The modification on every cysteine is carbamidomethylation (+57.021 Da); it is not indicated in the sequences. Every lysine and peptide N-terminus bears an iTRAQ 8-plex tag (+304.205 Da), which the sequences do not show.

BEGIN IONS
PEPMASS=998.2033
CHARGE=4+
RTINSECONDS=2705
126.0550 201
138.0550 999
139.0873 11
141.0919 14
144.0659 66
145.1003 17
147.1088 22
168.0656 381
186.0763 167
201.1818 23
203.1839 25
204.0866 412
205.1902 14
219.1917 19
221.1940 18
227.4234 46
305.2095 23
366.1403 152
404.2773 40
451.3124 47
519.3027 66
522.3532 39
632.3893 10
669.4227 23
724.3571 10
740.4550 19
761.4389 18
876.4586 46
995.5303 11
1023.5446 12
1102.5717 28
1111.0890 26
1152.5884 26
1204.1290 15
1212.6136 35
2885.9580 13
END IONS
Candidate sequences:
1. VDLEDFENNTAFAK with an N-glycan of about 1769 Da, composition not settled, 90%
Fragment ions: 138.0550 (oxonium HexNAc fragment), 144.0659 (oxonium HexNAc fragment), 168.0656 (oxonium HexNAc-2H2O), 186.0763 (oxonium HexNAc-H2O), 204.0866 (oxonium HexNAc), 305.2095 (tag ion), 366.1403 (oxonium HexHexNAc), 404.2773 (b1), 451.3124 (y1), 519.3027 (b2), 522.3532 (y2), 632.3893 (b3), 669.4227 (y3), 740.4550 (y4), 761.4389 (b4), 876.4586 (b5), 995.5303 (a6), 1023.5446 (b6), 1111.0890 (Y0²⁺), 1152.5884 (b7), 1212.6136 (Y1²⁺)

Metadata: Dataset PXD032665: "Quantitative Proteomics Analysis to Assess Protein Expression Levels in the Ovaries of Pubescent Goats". The sample was prepared from Capra hircus. Sample conditions: strain: Anhui white goat; material: ovary; itraq mix: prepubertal and pubertal ovaries. Cleaved with trypsin. Instrument: Q Exactive HF.